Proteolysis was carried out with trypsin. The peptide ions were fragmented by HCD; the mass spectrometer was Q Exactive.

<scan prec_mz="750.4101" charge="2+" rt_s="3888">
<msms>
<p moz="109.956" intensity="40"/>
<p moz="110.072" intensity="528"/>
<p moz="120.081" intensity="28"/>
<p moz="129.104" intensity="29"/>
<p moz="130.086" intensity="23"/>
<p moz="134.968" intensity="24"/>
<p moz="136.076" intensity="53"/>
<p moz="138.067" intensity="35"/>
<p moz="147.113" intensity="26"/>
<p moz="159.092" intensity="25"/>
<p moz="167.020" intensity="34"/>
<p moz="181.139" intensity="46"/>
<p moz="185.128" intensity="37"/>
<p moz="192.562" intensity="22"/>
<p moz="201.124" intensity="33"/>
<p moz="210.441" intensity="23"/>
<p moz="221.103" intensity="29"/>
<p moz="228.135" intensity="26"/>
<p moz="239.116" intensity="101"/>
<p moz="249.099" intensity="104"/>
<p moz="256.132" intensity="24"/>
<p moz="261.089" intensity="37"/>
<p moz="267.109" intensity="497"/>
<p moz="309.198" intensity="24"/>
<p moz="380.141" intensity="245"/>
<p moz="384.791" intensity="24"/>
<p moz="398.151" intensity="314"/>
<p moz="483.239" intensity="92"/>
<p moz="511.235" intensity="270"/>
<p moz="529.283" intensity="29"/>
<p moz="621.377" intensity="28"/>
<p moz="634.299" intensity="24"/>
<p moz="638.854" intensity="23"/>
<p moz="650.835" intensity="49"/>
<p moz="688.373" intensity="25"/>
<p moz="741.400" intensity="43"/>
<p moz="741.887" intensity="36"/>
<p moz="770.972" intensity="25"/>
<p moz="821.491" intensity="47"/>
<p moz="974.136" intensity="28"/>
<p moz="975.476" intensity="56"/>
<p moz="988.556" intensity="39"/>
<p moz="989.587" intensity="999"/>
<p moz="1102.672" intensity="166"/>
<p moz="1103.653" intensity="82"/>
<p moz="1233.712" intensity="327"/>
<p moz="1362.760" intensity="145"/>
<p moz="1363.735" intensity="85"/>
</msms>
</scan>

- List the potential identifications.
  HEMLPASLIQAQR[+6.0201] - almost certain, 99%

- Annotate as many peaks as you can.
  y9 (989.587), imm(H) (110.072), b2 (267.109), y11 (1233.712), b3 (398.151), b4 (511.235), b3-18 (380.141), y10 (1102.672), y12 (1362.760), b2-18 (249.099), a2 (239.116), a4 (483.239), y7 (821.491), y1 (181.139), precursor-18^2+ (741.400), int(EM) (261.089), int(SL) (201.124), y5 (621.377), y2 (309.198), int(PAS) (256.132)

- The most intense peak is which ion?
  m/z 989.587: y9, the last 9 residues (PASLIQAQR), charge 1+.

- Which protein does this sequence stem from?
  6-phosphogluconate dehydrogenase, decarboxylating (PGD, P52209), residues 435 to 447.